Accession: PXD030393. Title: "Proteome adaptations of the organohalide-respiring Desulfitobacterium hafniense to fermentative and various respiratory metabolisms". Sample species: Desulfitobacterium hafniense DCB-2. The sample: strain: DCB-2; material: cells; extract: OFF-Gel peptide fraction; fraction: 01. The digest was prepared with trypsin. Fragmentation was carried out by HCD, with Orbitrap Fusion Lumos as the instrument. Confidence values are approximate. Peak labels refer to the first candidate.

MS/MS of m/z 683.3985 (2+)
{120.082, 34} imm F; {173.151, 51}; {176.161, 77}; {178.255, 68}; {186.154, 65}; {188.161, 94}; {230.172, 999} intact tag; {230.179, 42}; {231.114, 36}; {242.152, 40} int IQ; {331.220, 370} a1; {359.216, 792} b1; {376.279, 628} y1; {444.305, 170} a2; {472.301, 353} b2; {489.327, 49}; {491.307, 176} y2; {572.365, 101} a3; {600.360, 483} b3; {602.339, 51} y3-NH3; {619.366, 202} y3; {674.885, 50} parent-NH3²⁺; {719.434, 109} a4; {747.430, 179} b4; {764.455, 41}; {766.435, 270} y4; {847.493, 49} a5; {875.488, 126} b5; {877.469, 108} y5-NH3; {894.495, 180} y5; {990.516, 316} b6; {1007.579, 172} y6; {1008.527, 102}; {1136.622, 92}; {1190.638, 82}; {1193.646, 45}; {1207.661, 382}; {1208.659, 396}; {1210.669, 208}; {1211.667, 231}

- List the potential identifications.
  1) [+229.1629]-EIQFQDK[+229.1629] (confident)

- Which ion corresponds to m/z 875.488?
  m/z 875.488 is identified as b5, representing the first 5 residues (EIQFQ), charge 1+.

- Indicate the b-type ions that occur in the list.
  b1, b2, b3, b4, b5 and b6.

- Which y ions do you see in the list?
  y1, y2, y3, y4, y5 and y6.

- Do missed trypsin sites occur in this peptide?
  Zero missed sites.